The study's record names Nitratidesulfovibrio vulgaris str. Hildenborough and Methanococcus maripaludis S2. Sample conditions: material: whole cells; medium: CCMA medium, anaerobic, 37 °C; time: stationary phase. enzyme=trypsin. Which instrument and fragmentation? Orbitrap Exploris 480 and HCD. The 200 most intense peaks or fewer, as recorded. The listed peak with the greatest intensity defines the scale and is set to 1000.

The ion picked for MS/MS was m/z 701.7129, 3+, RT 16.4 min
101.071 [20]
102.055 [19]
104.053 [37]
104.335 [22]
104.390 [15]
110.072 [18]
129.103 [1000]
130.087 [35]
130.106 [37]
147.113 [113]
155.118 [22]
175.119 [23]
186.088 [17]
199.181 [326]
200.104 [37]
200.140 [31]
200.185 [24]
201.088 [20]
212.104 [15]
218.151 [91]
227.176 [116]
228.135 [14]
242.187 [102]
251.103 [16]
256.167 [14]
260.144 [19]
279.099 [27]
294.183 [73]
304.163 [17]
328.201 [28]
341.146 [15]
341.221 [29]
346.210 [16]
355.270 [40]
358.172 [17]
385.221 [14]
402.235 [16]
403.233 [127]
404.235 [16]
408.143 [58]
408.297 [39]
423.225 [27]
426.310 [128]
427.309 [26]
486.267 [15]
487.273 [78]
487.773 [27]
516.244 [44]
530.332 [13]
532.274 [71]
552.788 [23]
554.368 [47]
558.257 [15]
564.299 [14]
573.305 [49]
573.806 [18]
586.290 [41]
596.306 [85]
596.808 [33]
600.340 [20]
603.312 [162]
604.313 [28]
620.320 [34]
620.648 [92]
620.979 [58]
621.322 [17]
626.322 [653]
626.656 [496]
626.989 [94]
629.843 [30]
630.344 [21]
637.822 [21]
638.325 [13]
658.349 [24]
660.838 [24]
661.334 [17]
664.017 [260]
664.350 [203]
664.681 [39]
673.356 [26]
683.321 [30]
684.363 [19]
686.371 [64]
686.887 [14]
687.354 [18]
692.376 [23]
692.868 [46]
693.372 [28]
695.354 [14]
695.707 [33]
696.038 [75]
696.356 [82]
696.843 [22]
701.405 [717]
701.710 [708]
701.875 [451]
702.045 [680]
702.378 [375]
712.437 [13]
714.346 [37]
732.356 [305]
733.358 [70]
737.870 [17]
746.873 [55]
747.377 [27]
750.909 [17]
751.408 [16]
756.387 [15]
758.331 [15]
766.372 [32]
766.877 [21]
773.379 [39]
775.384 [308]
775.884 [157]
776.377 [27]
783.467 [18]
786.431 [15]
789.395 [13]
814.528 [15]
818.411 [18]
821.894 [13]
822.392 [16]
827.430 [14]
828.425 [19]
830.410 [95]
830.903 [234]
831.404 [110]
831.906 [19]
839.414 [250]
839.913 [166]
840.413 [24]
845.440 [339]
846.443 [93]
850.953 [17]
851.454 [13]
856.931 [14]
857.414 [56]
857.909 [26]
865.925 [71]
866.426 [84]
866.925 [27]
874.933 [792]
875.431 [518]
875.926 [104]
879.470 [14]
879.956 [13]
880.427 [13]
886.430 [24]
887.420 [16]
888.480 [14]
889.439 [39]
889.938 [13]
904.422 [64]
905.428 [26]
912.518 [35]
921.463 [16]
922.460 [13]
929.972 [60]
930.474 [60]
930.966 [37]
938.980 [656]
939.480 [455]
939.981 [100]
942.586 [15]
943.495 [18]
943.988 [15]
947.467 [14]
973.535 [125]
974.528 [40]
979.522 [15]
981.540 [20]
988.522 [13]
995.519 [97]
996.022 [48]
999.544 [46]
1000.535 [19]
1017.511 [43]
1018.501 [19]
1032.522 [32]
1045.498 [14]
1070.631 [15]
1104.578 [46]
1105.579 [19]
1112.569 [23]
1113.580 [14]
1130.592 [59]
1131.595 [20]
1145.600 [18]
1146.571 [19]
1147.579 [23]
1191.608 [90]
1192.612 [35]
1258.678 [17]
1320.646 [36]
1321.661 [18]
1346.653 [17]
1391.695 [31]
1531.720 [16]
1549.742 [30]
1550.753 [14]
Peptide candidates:
* ILKAQGTAESMKIEAEGQAK (prob. 0.99)
Mods: none; Molecular formula: C89H155N25O31S; Calculated monoisotopic mass: 2102.1042 Da; Precursor error: +6.0 ppm; Backbone bonds with an ion: 19 of 19; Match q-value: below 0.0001; Protein: Band 7 protein:Stomatin (MMP1036, Q6LYF5); Position in protein: 197-216; Protein's organism: Methanococcus maripaludis; Precursor neutral mass: 2102.117 Da; Order taken from the database: none
What each peak is: 101.071 = immonium Q | 102.055 = immonium E | 104.053 = immonium M | 129.103 = y(1)-18 | 130.087 = y(1)-17 | 130.106 = y(1)-18 isotope | 147.113 = y(1) | 186.088 = internal QG | 199.181 = a(2) | 200.104 = internal AQ | 200.140 = y(2)-18 | 200.185 = a(2) isotope | 201.088 = internal AE | 218.151 = y(2) | 227.176 = b(2) | 242.187 = internal LK | 260.144 = internal MK | 328.201 = y(3)-18 | 346.210 = y(3) | 355.270 = b(3) | 358.172 = y(7)-17^2+ | 385.221 = y(4)-18 | 403.233 = y(4) | 404.235 = y(4) isotope | 408.297 = b(4)-18 | 423.225 = y(8)^2+ | 426.310 = b(4) | 427.309 = b(4) isotope | 487.273 = y(9)^2+ | 487.773 = y(9)^2+ isotope | 532.274 = y(5) | 552.788 = y(10)^2+ | 554.368 = b(5) | 586.290 = y(6)-17 | 596.306 = y(11)^2+ | 596.808 = y(11)^2+ isotope | 603.312 = y(6) | 604.313 = y(6) isotope | 626.322 = y(18)^3+ | 626.656 = y(18)^3+ isotope | 626.989 = y(18)^3+ 2nd isotope | 629.843 = b(12)^2+ | 630.344 = b(12)^2+ isotope | 664.017 = y(19)^3+ | 664.350 = y(19)^3+ isotope | 664.681 = y(19)^3+ 2nd isotope | 695.707 = parent-18^3+ | 696.038 = parent-17^3+ | 701.710 = parent^3+ | 702.045 = parent^3+ isotope | 702.378 = parent^3+ 2nd isotope | 712.437 = b(7) | 714.346 = y(7)-18 | 732.356 = y(7) | 733.358 = y(7) isotope | 737.870 = y(14)-18^2+ | 746.873 = y(14)^2+ | 747.377 = y(14)^2+ isotope | 750.909 = b(14)^2+ | 751.408 = b(14)^2+ isotope | 766.372 = y(15)-18^2+ | 766.877 = y(15)-18^2+ isotope | 775.384 = y(15)^2+ | 775.884 = y(15)^2+ isotope | 783.467 = b(8) | 786.431 = b(15)^2+ | 827.430 = y(8)-18 | 830.410 = y(16)-18^2+ | 830.903 = y(16)-17^2+ | 831.404 = y(16)-17^2+ isotope | 831.906 = y(16)-17^2+ 2nd isotope | 839.414 = y(16)^2+ | 839.913 = y(16)^2+ isotope | 840.413 = y(16)^2+ 2nd isotope | 845.440 = y(8) | 846.443 = y(8) isotope | 850.953 = b(16)^2+ | 851.454 = b(16)^2+ isotope | 865.925 = y(17)-18^2+ | 866.426 = y(17)-17^2+ | 866.925 = y(17)-17^2+ isotope | 874.933 = y(17)^2+ | 875.431 = y(17)^2+ isotope | 875.926 = y(17)^2+ 2nd isotope | 879.470 = b(17)^2+ | 912.518 = b(9) | 929.972 = y(18)-18^2+ | 930.474 = y(18)-18^2+ isotope | 938.980 = y(18)^2+ | 939.480 = y(18)^2+ isotope | 939.981 = y(18)^2+ 2nd isotope | 943.495 = b(18)^2+ | 973.535 = y(9) | 981.540 = b(10)-18 | 995.519 = y(19)^2+ | 996.022 = y(19)^2+ isotope | 999.544 = b(10) | 1104.578 = y(10) | 1105.579 = y(10) isotope | 1130.592 = b(11) | 1131.595 = b(11) isotope | 1191.608 = y(11) | 1192.612 = y(11) isotope | 1258.678 = b(12) | 1320.646 = y(12) | 1391.695 = y(13)